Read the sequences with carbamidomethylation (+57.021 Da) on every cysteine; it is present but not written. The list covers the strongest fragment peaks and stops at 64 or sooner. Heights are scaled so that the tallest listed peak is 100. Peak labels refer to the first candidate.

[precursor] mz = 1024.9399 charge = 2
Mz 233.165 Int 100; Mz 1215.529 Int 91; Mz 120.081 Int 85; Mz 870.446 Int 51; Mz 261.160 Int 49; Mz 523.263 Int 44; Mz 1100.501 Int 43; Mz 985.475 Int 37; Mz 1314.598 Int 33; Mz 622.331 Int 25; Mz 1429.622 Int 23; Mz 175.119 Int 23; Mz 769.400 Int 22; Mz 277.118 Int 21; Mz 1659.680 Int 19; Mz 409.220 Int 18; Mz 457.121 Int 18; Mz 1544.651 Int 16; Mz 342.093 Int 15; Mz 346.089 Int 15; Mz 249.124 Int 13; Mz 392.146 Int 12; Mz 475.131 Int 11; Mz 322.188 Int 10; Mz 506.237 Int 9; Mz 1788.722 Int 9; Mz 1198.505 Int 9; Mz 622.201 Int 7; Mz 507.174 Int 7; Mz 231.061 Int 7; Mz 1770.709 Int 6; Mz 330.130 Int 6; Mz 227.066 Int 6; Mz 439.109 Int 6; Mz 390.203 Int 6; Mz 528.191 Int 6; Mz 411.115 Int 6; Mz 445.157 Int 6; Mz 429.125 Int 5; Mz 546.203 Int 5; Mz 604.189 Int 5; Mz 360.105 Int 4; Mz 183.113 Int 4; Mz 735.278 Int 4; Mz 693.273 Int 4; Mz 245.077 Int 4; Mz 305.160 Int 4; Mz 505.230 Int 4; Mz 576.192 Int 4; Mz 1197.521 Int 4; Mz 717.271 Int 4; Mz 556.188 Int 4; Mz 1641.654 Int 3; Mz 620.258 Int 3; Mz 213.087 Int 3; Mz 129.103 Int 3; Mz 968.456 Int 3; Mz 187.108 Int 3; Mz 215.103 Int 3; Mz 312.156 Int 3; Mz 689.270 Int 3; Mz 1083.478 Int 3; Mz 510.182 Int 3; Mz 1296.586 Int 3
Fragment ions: 175.119 = y1 +R; 322.188 = y2 +F; 409.220 = y3 +S; 523.263 = y4 +N; 622.331 = y5 +V; 769.400 = y6 +F; 870.446 = y7 +T; 985.475 = y8 +D; 1100.501 = y9 +D; 1215.529 = y10 +D; 1314.598 = y11 +V; 1429.622 = y12 +D; 1544.651 = y13 +D; 1659.680 = y14 +D; 1788.722 = y15 +E; 261.160 = b2 +LF; 390.203 = b3 +E; 505.230 = b4 +D; 620.258 = b5 +D; 735.278 = b6 +D; 305.160 = y2-NH3; 506.237 = y4-NH3; 968.456 = y8-NH3; 1083.478 = y9-NH3; 1197.521 = y10-H2O; 1198.505 = y10-NH3; 1296.586 = y11-H2O; 1641.654 = y14-H2O; 1770.709 = y15-H2O; 717.271 = b6-H2O; 233.165 = a2; 187.108 = int(DV-CO); 215.103 = int(DV); 227.066 = int(ED-H2O); 231.061 = int(DD); 245.077 = int(ED); 249.124 = int(TF); 277.118 = int(FE); 330.130 = int(DDV); 342.093 = int(EDD-H2O); 346.089 = int(DDD); 360.105 = int(EDD); 392.146 = int(FED); 445.157 = int(DDDV); 475.131 = int(EDDD); 507.174 = int(FEDD); 120.081 = imm(F)
Interpretation: LFEDDDVDDDTFVNSFR
Posterior probability: 99%
Close rivals: none found
Modified residues: none | Molecular formula: C89H125N21O35 | Calculated monoisotopic mass: 2047.8647 Da | Matched intensity: 91% | Precursor neutral mass: 2047.865 Da | Residues the ladder does not order: L1-F2

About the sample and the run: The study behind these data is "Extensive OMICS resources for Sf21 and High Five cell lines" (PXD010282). Species in the dataset: Spodoptera frugiperda and Trichoplusia ni. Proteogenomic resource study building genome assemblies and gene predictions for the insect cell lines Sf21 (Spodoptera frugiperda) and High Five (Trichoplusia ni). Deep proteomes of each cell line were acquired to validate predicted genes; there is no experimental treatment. Sample details: strain: Sf21; material: cells; extract: tryptic peptides, high pH reversed-phase prefractionated; method: MaxQuant Andromeda peak list, HCD FTMS. Peptides were produced with trypsin as the protease. Fragments with a clear isotope pattern were recalculated as singly charged ions.